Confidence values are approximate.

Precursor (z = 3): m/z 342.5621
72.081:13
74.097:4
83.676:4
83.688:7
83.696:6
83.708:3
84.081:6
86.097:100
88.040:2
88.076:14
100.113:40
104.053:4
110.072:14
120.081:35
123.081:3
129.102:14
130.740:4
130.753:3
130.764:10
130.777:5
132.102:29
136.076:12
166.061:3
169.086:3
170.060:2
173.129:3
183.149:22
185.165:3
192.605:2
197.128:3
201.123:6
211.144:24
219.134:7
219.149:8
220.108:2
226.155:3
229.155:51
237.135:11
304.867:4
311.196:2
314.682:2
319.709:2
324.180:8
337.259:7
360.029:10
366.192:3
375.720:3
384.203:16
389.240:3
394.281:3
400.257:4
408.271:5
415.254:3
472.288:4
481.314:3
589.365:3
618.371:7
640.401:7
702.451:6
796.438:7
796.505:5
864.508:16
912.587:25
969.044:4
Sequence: IPLIKKNSL, probability 0.99
Mods: none
Theoretical neutral mass: 1024.6645 Da
Error: +0.0 ppm
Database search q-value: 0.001
Precursor neutral mass: 1024.664 Da
Order taken from the database: K5-N7
Annotation: immonium K-NH3 at 84.081; immonium L/I at 86.097; y1 at 132.102; a2 at 183.149; y2-H2O at 201.123; b2 at 211.144; y2 at 219.134; y8 3+ at 304.867; y7 2+ at 408.271; y5 at 589.365; y6 at 702.451; y8 at 912.587

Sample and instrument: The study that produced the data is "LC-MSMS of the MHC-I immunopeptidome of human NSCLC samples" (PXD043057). The biological material was derived from Homo sapiens. Experimental condition: material: lung tumor tissue; clinical group: non-small cell lung carcinoma; extract: MHC class I immunoprecipitation (W6/32), eluted peptides. Which protease was used? None; the peptides were measured undigested. Measurements were performed with orbitrap as the instrument.